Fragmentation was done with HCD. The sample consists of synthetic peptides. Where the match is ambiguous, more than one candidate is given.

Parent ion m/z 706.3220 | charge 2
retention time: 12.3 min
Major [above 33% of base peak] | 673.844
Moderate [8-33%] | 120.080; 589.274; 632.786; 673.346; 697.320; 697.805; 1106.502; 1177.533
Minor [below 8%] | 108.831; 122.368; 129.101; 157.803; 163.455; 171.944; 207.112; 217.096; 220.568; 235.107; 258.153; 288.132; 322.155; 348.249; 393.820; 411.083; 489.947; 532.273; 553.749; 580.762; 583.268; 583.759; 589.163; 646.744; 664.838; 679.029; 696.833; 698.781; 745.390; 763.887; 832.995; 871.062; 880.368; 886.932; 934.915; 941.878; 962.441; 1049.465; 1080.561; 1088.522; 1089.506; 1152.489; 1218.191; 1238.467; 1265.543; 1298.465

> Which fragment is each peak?
532.273 is y5; 745.390 is y7 +GR; 962.441 is y9 +GC(cam); 1049.465 is y10 +S; 1106.502 is y11 +G; 553.749 is y11^2+; 1177.533 is y12 +A; 589.274 is y12^2+; 632.786 is y13^2+ +S; 235.107 is b2 +FS; 880.368 is b9; 1265.543 is b13; 129.101 is y1-18; 580.762 is y12-17^2+; 217.096 is b2-18; 288.132 is b3-18; 207.112 is a2; 697.320 is precursor-18^2+; 697.805 is precursor-17^2+; 120.080 is immonium F

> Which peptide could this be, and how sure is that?
FSAGSGC(cam)GRPSSNK
Posterior probability: 99%
Runners-up: none found